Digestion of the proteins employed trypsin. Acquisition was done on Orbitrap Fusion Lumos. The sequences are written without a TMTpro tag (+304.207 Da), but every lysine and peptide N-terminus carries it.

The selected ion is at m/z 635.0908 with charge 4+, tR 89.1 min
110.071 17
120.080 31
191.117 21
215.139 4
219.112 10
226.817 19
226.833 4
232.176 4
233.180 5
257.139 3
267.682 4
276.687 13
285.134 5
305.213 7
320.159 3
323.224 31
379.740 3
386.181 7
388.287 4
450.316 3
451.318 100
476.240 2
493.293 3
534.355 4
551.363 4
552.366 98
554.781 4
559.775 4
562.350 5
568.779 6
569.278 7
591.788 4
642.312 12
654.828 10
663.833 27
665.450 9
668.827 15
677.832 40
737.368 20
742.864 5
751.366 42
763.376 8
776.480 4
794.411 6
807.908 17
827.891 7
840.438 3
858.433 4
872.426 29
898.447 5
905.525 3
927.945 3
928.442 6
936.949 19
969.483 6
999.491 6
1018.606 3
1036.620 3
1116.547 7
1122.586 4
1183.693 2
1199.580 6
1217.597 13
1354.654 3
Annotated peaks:
y1 +K 451.32
y2 +T 552.37
y2^2 276.69
y3 +L 665.45
y6 +LEE 1036.62
y7 +F 1183.69
b5 840.44
b6 +E 969.48
b7 +F 1116.55
b8 +T 1217.60
b9 +H 1354.65
b9^2 677.83
b10^2 +F 751.37
b11^2 +L 807.91
b12^2 +E 872.43
b13^2 +E 936.95
y2-H2O 534.36
y2-H2O^2 267.68
y4-H2O 776.48
y5-H2O 905.53
y6-H2O 1018.61
b8-H2O 1199.58
b9-H2O^2 668.83
b13-H2O^2 927.95
int LT 215.14
int HF-CO 257.14
int HF 285.13
int FTH 386.18
imm. H 110.07
imm. F 120.08
cleaved tag 305.21
b13-H2O^2+i 928.44
Top candidate: AFTSEEFTHFLEELTK
ID confidence: 99%
Modifications: only the fixed ones
Elemental formula: C105[13C]14H179N21[15N]4O35
Mass error: -0.2 ppm
Share of listed intensity explained: 67%